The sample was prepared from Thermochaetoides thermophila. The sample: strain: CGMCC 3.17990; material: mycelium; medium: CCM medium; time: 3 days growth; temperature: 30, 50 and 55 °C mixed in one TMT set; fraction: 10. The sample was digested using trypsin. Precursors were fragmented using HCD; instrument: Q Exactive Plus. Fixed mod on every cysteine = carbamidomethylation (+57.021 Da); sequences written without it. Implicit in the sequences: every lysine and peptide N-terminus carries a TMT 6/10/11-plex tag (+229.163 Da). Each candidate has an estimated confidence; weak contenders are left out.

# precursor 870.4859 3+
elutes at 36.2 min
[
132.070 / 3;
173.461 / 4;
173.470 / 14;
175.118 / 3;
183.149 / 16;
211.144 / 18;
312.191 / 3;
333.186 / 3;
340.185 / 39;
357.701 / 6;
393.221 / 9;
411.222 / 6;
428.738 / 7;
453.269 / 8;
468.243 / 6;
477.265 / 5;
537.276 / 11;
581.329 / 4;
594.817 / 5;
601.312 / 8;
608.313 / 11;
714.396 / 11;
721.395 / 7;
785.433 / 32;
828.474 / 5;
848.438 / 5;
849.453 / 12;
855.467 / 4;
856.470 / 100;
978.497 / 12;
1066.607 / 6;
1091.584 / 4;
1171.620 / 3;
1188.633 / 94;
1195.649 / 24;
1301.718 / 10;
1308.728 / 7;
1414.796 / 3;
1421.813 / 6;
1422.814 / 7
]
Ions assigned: {"y1": 175.118, "int(PL-CO)": 183.149, "int(PL)": 211.144, "y3": 333.186, "int(PLE)": 340.185, "int(APLE)": 411.222, "int(PLEI)": 453.269, "int(PLEQ)": 468.243, "y5": 537.276, "int(PLEQI)": 581.329, "y11²⁺": 594.817, "b3": 601.312, "y6": 608.313, "b4": 714.396, "y7": 721.395, "b5": 785.433, "a6": 828.474, "y8": 849.453, "b6": 856.470, "y9": 978.497, "b8": 1066.607, "y10": 1091.584, "y11": 1188.633, "b9": 1195.649, "y12": 1301.718, "b10": 1308.728, "y13": 1414.796, "b11": 1421.813, "b11+i": 1422.814}
Possible peptides:
* EQNLAAPLEILPLEQIAGFASR - confident
Modifications: only the fixed ones
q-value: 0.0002
Source protein: ABM domain-containing protein (CTHT_0020870, G0S3F9)
Precursor neutral mass: 2608.436 Da